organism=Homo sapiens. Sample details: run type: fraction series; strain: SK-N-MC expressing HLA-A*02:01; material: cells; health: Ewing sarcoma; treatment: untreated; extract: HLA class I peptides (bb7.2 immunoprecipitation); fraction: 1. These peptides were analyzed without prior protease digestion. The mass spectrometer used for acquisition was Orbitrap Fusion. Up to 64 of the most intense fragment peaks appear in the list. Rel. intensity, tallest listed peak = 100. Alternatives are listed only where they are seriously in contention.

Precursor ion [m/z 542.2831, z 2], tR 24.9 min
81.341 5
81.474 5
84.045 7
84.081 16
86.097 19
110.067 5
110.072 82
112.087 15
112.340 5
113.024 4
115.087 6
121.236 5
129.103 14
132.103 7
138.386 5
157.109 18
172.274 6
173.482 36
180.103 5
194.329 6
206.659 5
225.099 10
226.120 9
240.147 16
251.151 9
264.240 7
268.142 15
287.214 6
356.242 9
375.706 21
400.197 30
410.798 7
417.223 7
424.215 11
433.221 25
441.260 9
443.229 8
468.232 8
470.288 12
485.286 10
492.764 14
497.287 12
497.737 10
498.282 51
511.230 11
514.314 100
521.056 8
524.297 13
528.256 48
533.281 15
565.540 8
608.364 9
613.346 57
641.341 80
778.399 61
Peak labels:
y1: 132.103
y4: 443.229
b3: 400.197
b4: 528.256
b5: 641.341
b6: 778.399
b7++: 433.221
b2-NH3: 268.142
b4-NH3: 511.230
b7-H2O++: 424.215
a5: 613.346
precursor-H2O++: 533.281
int. HS: 225.099
int. IH: 251.151
immonium Q-NH3: 84.045
immonium L/I: 86.097
immonium H: 110.072
immonium R-NH3: 112.087
First choice: RQDQIHSSI - high
Elemental formula: C44H74N16O16
Precursor mass error: +4.4 ppm
Bond coverage: 6 of 8
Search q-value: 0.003